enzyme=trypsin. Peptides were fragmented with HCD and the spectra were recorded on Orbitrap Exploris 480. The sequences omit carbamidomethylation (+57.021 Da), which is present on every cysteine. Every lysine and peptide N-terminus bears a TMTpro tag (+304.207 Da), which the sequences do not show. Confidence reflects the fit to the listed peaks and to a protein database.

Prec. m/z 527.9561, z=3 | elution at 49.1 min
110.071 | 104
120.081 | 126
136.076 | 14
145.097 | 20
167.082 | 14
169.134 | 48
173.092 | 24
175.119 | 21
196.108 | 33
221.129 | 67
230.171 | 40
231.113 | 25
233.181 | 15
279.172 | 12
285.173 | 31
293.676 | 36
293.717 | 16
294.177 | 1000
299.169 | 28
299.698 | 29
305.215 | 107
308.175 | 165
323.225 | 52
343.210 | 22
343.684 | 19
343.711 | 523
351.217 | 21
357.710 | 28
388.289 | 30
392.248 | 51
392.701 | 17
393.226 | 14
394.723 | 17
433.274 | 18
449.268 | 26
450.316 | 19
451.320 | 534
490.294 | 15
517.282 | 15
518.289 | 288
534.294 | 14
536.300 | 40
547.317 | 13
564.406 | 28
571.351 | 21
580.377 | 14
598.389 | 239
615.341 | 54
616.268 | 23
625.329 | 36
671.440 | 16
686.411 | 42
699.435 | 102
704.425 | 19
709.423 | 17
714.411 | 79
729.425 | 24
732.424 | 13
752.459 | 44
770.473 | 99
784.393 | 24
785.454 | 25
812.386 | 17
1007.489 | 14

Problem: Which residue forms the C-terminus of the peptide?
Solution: Lysine [K].

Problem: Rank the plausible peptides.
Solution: SGS[Phospho]PVATFK
Confidence: 99%

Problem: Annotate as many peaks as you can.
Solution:
  120.081 imm(F)
  299.698 y2++
  305.215 tag ion
  392.248 b1
  449.268 b2
  451.320 y1
  518.289 b3-H3PO4
  580.377 y2-H2O
  598.389 y2
  615.341 b4-H3PO4
  616.268 b3
  699.435 y3
  714.411 b5-H3PO4
  752.459 y4-H2O
  770.473 y4
  784.393 a5
  785.454 b6-H3PO4
  812.386 b5

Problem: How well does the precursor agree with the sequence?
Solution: Theoretical m/z = 527.9560, thus error = +0.3 ppm.

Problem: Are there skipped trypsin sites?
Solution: No.

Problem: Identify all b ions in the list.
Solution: b1, b2, b3 and b5.